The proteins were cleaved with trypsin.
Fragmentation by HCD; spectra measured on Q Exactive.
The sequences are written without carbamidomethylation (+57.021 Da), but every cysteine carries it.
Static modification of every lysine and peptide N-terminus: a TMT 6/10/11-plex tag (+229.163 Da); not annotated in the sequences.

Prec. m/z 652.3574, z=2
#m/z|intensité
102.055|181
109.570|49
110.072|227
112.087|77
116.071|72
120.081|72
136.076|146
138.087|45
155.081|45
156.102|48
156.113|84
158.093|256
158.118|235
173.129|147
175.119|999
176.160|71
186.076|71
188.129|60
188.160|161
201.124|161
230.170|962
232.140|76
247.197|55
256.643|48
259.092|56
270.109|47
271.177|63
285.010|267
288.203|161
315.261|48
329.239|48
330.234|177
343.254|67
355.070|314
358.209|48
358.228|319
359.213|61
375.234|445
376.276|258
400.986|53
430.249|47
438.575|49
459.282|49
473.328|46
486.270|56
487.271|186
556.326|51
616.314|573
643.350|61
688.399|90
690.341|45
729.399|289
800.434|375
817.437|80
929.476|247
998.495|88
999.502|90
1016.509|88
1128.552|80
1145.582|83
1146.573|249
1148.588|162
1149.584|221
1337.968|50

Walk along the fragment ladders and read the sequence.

The precursor's neutral mass is 1302.700 Da, given m/z 652.3574 and charge 2+.

y series, reading in from the C-terminus, initial value water plus a proton (19.018):
y1 175.119: +156.101 = R
y2 288.203: +113.084 = L/I
y3 375.234: +87.031 = S
y? 688.399: +313.165 = an open gap
y? 817.437: +129.038 = E
End of the y ladder to MH+: 486.27 = a mass that would fit A + W, or E + Q, after taking off the terminal +229.16

The b ladder begins at 1.007 (a proton) and is read from the N-terminus:
b1 358.228: +357.221 = Q with the terminal +229.16
b2 487.271: +129.043 = E
b3 616.314: +129.043 = E
b4 729.399: +113.085 = L/I
b5 800.434: +71.035 = A
b6 929.476: +129.042 = E
b7 1016.509: +87.033 = S
Last b -> MH+ - H2O (whole peptide): 269.19 = a mass that would fit L/I + R

This spectrum was matched to QEELAESLR, which has a computed mass of 1302.698 Da. The ladders do not distinguish L from I.

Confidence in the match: almost certain
Fragment matches:
102.055 imm(E)
112.087 imm(R-NH3)
158.093 y1-NH3
173.129 internal SL-CO
175.119 y1
201.124 internal SL
230.170 tag ion
259.092 internal EE
271.177 y2-NH3
288.203 y2
330.234 a1
358.209 y3-NH3
358.228 b1
375.234 y3
486.270 y4-H2O
487.271 b2
616.314 b3
643.350 precursor-H2O 2+
688.399 y6
729.399 b4
800.434 b5
817.437 y7
929.476 b6
998.495 b7-H2O
999.502 b7-H2O isotope
1016.509 b7